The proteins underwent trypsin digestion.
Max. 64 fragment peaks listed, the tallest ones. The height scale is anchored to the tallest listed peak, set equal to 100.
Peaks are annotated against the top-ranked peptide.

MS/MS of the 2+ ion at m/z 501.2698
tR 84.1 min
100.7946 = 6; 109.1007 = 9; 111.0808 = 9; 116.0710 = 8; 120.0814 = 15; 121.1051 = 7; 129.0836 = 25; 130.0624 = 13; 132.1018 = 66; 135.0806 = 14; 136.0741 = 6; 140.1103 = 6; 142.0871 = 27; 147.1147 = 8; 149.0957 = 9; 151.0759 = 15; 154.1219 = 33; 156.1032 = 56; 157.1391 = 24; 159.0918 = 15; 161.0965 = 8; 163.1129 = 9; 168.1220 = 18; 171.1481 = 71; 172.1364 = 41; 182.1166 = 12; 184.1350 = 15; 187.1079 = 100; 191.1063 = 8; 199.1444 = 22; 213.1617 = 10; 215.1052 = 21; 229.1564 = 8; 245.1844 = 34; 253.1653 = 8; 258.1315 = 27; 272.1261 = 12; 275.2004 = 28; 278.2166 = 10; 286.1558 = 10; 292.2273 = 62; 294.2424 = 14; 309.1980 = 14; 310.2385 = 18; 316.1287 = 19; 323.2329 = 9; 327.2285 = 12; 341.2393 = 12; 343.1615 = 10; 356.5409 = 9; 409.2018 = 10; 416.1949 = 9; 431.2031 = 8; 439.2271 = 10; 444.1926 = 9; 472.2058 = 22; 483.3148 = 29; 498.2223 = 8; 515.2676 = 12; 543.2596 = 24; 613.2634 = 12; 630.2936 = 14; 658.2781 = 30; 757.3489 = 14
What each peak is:
* 187.1079 = a(2)
* 132.1018 = y(1)
* 245.1844 = y(2)
* 658.2781 = b(6)
* 472.2058 = b(5)
* 215.1052 = b(2)
* 159.0918 = W immonium
* 757.3489 = b(7)
* 272.1261 = b(3)
* 343.1615 = b(4)
Best match: DVGAEWVIL
Estimated probability: 0.99
Molecular formula: C47H72N10O14 | Calculated mass: 1000.5229 Da | Matched intensity: 26% | Backbone bonds with an ion: 7 of 8 | Observed mass: 1000.525 Da | Peptide ends: one end was not made by the enzyme | Order taken from the database: D1-V2